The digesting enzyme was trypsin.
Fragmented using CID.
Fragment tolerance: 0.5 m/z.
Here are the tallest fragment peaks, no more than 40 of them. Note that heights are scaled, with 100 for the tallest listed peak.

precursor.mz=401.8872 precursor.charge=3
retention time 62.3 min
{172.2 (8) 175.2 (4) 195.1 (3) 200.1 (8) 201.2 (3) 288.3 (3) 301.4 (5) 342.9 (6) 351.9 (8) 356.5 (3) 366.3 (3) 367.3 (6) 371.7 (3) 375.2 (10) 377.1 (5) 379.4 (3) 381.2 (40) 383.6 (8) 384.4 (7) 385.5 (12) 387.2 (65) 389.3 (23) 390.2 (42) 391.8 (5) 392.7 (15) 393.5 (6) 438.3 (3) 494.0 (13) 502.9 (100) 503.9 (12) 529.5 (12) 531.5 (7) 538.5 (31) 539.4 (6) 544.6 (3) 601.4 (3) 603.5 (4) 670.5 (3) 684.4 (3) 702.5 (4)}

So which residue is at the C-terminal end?
Arginine (R)

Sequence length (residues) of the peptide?
10 residues long.

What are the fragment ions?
{"175.2": "y1", "288.3": "y2", "389.3": "y3", "603.5": "y5", "383.6": "y6^2", "502.9": "y8^2", "538.5": "y9^2", "200.1": "b2", "438.3": "b4", "601.4": "b5", "702.5": "b6", "351.9": "b6^2", "494.0": "y8-H2O^2", "529.5": "y9-H2O^2", "172.2": "a2"}

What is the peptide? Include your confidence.
[+57.0215]-AATHYTITIR
Est. probability: 85%

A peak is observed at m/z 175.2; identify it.
The signal at m/z 175.2 is annotated y1: the last residue (R), charge 1+.